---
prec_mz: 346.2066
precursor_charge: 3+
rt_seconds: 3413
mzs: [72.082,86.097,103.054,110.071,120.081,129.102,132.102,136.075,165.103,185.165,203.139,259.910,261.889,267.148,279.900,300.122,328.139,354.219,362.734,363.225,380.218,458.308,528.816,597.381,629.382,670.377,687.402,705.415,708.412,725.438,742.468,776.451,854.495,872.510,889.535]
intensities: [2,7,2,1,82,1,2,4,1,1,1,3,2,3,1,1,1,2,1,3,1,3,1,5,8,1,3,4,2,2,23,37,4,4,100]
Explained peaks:
* 132.102 = y(1)+
* 203.139 = y(2)+
* 458.308 = y(4)+
* 742.468 = y(6)+
* 889.535 = y(7)+
* 597.381 = y(5)-NH3+
* 725.438 = y(6)-NH3+
* 363.225 = y(6)-NH3++
* 872.510 = y(7)-NH3+
* 267.148 = a(2)+
* 72.082 = immonium V
* 86.097 = immonium L/I
* 120.081 = immonium F
ID: FFQRVRAL
ID confidence: 99%
Molecular formula: C49H77N15O10
Calculated monoisotopic mass: 1035.5978 Da
Error: +0.2 ppm
Cleavages seen: 5 of 7
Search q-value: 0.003
Protein match: Microtubule-associated protein 1S (MAP1S, Q66K74)
Protein positions: 967-974
Species: Homo sapiens
Order not shown by the fragments: Q3-R4, V5-R6

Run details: The material is from Homo sapiens. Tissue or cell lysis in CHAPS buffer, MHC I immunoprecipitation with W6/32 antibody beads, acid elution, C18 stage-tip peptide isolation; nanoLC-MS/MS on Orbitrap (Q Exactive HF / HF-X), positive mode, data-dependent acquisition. The sample: extract: MHC class I immunoprecipitated peptides. Digestion protocol: none (no protease).